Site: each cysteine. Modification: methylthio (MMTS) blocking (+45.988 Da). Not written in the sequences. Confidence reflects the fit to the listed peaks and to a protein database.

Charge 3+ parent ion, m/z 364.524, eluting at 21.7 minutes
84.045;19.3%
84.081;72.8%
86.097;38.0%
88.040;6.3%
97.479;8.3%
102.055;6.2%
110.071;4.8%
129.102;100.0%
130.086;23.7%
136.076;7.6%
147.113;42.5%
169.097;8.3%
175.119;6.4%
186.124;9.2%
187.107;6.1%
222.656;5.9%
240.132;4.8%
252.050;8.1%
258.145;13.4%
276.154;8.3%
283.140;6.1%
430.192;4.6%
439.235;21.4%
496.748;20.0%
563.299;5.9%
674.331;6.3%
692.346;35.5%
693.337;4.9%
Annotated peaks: 84.045 -> imm E-H2O, 84.081 -> imm K-NH3, 88.040 -> imm D, 102.055 -> imm E, 129.102 -> y(1)-H2O, 130.086 -> y(1)-NH3, 147.113 -> y(1), 187.107 -> a(2), 258.145 -> y(2)-H2O, 276.154 -> y(2), 430.192 -> int DGKE, 439.235 -> y(8)²⁺, 496.748 -> y(9)²⁺, 563.299 -> y(5), 674.331 -> y(6)-H2O, 692.346 -> y(6)
Candidate peptides:
1. VDGKETSVEK [99%]
Theoretical neutral mass: 1090.5506 Da
Protein match: Long-chain-fatty-acid--CoA ligase 1 (FAA1, P30624)
Protein's organism: Saccharomyces cerevisiae
Residues whose order the peaks leave open: G3-K4, T6-V8

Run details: This sample is of Saccharomyces cerevisiae origin. The sample was digested using trypsin. Instrument | Q Exactive.